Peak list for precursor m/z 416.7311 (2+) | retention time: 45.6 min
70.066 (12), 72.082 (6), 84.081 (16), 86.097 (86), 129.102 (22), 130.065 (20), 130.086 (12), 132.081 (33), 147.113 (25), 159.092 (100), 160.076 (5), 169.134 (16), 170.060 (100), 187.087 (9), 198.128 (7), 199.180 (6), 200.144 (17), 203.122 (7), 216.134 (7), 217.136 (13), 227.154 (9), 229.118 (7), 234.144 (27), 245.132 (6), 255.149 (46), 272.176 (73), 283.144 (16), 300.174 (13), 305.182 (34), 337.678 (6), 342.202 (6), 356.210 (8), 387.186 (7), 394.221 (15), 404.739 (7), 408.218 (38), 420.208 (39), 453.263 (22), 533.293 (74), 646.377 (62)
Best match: WLIDASK
Match probability: 0.99
PTMs: none | Elemental formula: C39H61N9O11 | Mass error: -1.7 ppm | Explained intensity: 63% | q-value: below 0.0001 | Protein match: Small ribosomal subunit protein uS7 (rpsG, A1B022) | Order not fixed by the main ion series: none
Peak assignments: 84.081 -> imm(K-NH3); 86.097 -> imm(L/I); 129.102 -> y1-H2O; 130.086 -> y1-NH3; 147.113 -> y1; 159.092 -> imm(W); 216.134 -> y2-H2O; 229.118 -> internal ID; 234.144 -> y2; 272.176 -> a2; 300.174 -> b2; 305.182 -> y3; 342.202 -> internal LID; 387.186 -> internal IDAS; 408.218 -> prec-NH3 2+; 420.208 -> y4; 533.293 -> y5; 646.377 -> y6

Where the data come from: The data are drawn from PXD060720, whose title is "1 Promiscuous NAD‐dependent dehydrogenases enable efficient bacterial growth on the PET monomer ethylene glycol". The sample was obtained from Paracoccus denitrificans SD1. Experimental condition: material: cells. Enzymatic digestion was performed using trypsin. Fragmentation by HCD; spectra measured on Orbitrap Exploris 480.